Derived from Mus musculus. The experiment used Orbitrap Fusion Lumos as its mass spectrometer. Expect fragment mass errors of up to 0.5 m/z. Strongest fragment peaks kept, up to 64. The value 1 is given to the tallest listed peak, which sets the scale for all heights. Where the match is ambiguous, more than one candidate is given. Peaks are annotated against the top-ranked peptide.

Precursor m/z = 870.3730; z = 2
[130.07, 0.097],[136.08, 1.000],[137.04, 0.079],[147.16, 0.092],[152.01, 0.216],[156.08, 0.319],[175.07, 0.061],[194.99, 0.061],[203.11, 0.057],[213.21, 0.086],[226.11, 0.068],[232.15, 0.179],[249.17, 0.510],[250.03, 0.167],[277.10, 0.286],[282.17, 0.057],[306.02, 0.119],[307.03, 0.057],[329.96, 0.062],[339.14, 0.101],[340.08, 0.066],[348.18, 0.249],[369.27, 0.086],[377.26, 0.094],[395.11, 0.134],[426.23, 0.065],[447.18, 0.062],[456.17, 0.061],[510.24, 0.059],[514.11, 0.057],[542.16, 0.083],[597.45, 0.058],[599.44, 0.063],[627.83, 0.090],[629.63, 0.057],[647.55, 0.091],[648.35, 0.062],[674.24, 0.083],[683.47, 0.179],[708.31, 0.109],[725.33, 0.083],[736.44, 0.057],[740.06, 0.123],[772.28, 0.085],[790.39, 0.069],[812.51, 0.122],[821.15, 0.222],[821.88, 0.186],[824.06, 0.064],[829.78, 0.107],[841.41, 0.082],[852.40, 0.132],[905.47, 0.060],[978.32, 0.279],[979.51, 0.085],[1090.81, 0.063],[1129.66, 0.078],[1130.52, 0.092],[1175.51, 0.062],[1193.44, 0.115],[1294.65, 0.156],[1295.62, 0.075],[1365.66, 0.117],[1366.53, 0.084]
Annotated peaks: 156.08 [y1 +H]; 213.21 [y2 +G]; 277.10 [b2 +YL]; 348.18 [b3 +A]; 1129.66 [b10]; 194.99 [y2-H2O]; 282.17 [y3-H2O]; 339.14 [y4-H2O]; 426.23 [y5-H2O]; 708.31 [y7-H2O]; 725.33 [y8-H3PO4]; 978.32 [y10-H3PO4]; 1193.44 [y12-H3PO4]; 597.45 [y12-H3PO4^2]; 1294.65 [y13-H3PO4]; 740.06 [y15-H3PO4^2]; 249.17 [a2]; 683.47 [y14-H3PO4^2 or b12-H2O^2]; 1365.66 [y14-H3PO4 or b12-H2O]; 821.88 [p-H3PO4^2]; 1295.62 [y13-H3PO4+i]
Matches:
* YLATSQPRPDS[Phospho]SGSGH - 45%
* YLATSQPRPDSS[Phospho]GSGH - 35%
* YLATSQPRPDSSGS[Phospho]GH - 20%
Organism: Mus musculus
Measured neutral mass: 1738.731 Da